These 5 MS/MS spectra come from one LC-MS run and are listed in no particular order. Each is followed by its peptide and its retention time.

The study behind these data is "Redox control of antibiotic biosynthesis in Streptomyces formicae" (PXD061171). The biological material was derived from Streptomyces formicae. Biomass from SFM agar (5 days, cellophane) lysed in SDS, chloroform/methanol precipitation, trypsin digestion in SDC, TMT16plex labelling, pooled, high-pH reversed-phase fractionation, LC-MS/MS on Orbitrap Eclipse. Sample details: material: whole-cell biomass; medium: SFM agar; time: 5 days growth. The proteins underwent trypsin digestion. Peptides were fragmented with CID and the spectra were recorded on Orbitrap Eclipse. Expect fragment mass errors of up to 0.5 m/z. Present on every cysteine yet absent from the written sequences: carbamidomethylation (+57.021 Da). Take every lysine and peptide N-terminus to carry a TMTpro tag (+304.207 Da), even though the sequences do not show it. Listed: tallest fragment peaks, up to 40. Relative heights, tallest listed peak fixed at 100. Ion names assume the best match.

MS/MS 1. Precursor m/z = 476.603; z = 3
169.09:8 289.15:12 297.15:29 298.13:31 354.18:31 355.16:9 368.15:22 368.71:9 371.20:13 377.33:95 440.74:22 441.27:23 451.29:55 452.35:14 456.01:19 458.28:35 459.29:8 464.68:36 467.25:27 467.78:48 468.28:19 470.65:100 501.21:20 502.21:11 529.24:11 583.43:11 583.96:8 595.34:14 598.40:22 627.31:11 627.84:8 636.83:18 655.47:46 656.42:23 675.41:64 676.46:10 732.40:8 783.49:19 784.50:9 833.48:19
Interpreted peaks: 371.20: y3, 458.28: y4, 595.34: y5, 298.13: y5(2+), 377.33: y7(2+), 675.41: b4, 732.40: b5, 833.48: b6, 529.24: b8(2+), 627.31: b10(2+), 441.27: y4-NH3, 459.29: y4 iso1, 676.46: b4 iso1
Proposed peptide: IAADGTHSPVR (0.99)
tR = 43.4 min

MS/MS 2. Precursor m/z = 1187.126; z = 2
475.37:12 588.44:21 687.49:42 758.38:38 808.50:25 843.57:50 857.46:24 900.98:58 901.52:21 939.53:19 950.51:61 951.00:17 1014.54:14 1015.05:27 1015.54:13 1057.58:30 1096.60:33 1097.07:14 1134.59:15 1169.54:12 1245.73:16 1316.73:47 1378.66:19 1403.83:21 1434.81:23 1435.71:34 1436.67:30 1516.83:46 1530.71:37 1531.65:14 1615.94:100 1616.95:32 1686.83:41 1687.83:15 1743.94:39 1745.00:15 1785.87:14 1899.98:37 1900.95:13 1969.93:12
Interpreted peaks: 758.38: y6, 857.46: y7, 1057.58: y9, 1530.71: y14, 1686.83: y16, 1785.87: y17, 1969.93: y19, 475.37: b2, 588.44: b3, 687.49: b4, 843.57: b6, 1014.54: b8, 1245.73: b10, 1316.73: b11, 1403.83: b12, 1516.83: b13, 1615.94: b14, 1743.94: b15, 1899.98: b17, 1531.65: y14 iso1, 1616.95: b14 iso1, 1687.83: y16 iso1, 1745.00: b15 iso1, 1900.95: b17 iso1
Proposed peptide: VAIVGVGNCAASLVQGVEYY (0.99)
tR = 98.9 min

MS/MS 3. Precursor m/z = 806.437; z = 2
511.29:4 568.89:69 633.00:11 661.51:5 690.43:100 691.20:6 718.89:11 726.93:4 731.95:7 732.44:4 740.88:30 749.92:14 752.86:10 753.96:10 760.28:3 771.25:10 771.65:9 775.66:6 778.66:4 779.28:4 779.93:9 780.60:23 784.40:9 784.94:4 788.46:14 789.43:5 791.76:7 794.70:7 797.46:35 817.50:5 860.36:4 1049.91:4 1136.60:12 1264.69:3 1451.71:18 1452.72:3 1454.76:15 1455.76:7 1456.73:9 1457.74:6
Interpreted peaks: 661.51: b3, 817.50: b5, 511.29: b7(2+), 1136.60: b8, 568.89: b8(2+), 1264.69: b9, 633.00: b9(2+), 740.88: b11(2+), 690.43: b10(2+) or a4, 797.46: prec-H2O(2+)
Proposed peptide: RVTGVGFDQDTL (0.99)
tR = 69.2 min

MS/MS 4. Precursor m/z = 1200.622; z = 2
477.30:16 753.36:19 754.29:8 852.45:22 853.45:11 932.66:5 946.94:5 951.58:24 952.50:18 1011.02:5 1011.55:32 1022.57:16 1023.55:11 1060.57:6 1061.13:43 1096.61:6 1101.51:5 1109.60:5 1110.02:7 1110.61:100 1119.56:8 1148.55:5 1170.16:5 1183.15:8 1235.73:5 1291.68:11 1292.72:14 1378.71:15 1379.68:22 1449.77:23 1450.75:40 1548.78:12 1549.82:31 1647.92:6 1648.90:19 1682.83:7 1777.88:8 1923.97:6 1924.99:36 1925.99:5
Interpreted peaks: 932.66: y8, 1291.68: y13, 1378.71: y14, 1449.77: y15, 1548.78: y16, 1647.92: y17, 1923.97: y19, 477.30: b2, 753.36: b4, 852.45: b5, 951.58: b6, 1022.57: b7, 1109.60: b8, 1060.57: b19(2+), 1110.02: b20(2+), 1148.55: b9-H2O, 1450.75: b13-H2O, 754.29: b4 iso1, 853.45: b5 iso1, 952.50: b6 iso1, 1023.55: b7 iso1
Proposed peptide: GDFEVVASGGTSGGRPLEVVY (0.99)
tR = 81.8 min

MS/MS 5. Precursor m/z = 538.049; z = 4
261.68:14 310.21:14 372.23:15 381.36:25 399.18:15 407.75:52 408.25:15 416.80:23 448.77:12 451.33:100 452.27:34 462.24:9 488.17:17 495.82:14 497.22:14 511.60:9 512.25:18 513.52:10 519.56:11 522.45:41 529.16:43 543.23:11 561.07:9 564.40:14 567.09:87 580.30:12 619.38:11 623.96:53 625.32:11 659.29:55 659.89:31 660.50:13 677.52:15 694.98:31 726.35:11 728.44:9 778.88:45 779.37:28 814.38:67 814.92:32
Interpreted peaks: 451.33: y1, 522.45: y2, 580.30: y9(2+), 623.96: y10(2+), 659.29: y11(2+), 694.98: y12(2+), 778.88: b13(2+), 814.38: b14(2+), 677.52: b10-H2O(2+), 519.56: a2, 452.27: y1 iso1
Proposed peptide: LELTAASDEHGGAAAK (0.99)
tR = 60.4 min